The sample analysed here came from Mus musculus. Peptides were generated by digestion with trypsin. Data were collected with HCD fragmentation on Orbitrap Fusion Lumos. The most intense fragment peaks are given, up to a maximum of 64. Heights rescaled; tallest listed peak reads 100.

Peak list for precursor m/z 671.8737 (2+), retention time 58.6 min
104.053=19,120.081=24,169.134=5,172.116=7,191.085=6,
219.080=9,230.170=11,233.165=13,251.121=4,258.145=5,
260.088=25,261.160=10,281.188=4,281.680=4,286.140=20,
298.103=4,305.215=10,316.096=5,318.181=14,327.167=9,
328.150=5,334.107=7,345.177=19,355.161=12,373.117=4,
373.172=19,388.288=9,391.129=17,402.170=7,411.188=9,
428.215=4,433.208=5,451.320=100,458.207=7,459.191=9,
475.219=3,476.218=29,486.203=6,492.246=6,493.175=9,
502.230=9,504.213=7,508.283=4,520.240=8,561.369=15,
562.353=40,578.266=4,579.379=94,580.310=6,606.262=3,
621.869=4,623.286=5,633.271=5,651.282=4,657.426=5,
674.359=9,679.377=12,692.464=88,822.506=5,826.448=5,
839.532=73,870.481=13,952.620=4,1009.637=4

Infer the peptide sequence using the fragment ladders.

At charge 2+, a precursor m/z of 671.8737 gives a neutral mass of 1341.733 Da.

From the C-terminus, the y series, with water plus one proton (19.018) as its origin:
y1 451.320: +432.302 = K(+304.21)
y2 579.379: +128.059 = Q
y3 692.464: +113.085 = L/I
y4 839.532: +147.068 = F
y5 952.620: +113.088 = L/I
y6 1009.637: +57.017 = G
Gap from the last y ion to MH+: 333.10 = possibly M(+15.99) + W (order not shown)

b series | from N-terminus | start H+ (1.007):
b2 219.080: +218.073 = possibly A + M(+15.99), or M + S (order not shown)
b3 334.107: +115.027 = D
b4 391.129: +57.022 = G
b5 504.213: +113.084 = L/I
b6 651.282: +147.069 = F
Final b -> MH+ less water: 673.45 = a stretch of undetermined residues

Result: [gap 218.073]DGLFLQK(+304.21), incomplete where a mass is shown. L stands for leucine or isoleucine, which have the same mass.

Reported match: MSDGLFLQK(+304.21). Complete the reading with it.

- MS: calculated 218.073, observed 218.073
The whole peptide comes to 1341.729 Da, against 1341.733 measured.

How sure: secure
Ion assignments:
| m/z | ion |
|---|---|
| 104.053 | M immonium |
| 120.081 | F immonium |
| 191.085 | a2 |
| 219.080 | b2 |
| 233.165 | int LF-CO |
| 260.088 | int SDG |
| 261.160 | int LF |
| 286.140 | int DGL |
| 305.215 | whole tag |
| 316.096 | b3-H2O |
| 318.181 | int GLF |
| 334.107 | b3 |
| 373.117 | b4-H2O |
| 373.172 | int SDGL |
| 391.129 | b4 |
| 433.208 | int DGLF |
| 451.320 | y1 |
| 476.218 | a5 |
| 486.203 | b5-H2O |
| 504.213 | b5 |
| 561.369 | y2-H2O |
| 562.353 | y2-NH3 |
| 579.379 | y2 |
| 623.286 | a6 |
| 633.271 | b6-H2O |
| 651.282 | b6 |
| 692.464 | y3 |
| 822.506 | y4-NH3 |
| 839.532 | y4 |
| 952.620 | y5 |
| 1009.637 | y6 |